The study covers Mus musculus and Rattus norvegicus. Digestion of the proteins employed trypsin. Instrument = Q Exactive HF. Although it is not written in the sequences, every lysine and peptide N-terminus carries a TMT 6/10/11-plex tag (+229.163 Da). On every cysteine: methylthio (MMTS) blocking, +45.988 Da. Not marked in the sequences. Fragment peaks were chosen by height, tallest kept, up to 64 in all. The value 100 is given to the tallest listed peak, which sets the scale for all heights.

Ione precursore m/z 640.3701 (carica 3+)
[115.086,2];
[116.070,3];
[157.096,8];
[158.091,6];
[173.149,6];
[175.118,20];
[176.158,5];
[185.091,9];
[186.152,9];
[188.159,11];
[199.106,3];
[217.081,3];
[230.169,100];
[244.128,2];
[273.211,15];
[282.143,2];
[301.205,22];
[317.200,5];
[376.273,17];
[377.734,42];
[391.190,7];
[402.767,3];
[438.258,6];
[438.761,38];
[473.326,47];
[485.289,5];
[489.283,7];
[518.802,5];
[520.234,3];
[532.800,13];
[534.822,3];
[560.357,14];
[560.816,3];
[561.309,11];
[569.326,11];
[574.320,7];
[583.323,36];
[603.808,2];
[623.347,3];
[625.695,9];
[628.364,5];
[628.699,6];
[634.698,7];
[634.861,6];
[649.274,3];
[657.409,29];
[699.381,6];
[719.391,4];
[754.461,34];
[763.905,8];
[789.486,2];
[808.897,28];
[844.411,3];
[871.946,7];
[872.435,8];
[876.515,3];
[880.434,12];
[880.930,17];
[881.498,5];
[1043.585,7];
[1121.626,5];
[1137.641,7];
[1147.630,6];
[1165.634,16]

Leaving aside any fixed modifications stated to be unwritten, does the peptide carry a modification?
Modifications to report: none.

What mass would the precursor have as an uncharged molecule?
By the relation M = (m/z − 1.00728) × 3, M is 1918.088 Da.

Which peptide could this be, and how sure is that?
1) SKSDTSTPPSPK, 99%

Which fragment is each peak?
376.273 (y1), 473.326 (y2), 560.357 (y3), 657.409 (y4), 754.461 (y5), 377.734 (y5++), 1043.585 (y8), 317.200 (b1), 876.515 (b4), 438.761 (b4++), 489.283 (b5++), 532.800 (b6++), 1165.634 (b7), 583.323 (b7++), 1147.630 (b7-H2O), 574.320 (b7-H2O++), 763.905 (b11-NH3++), 1137.641 (a7), 634.698 (parent-NH3+++), 157.096 (int PS-CO), 185.091 (int PS), 199.106 (int TP), 217.081 (int DT), 282.143 (int PPS), 230.169 (intact tag)

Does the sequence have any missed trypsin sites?
It contains 1, located after K2.

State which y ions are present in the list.
y1, y2, y3, y4, y5 and y8.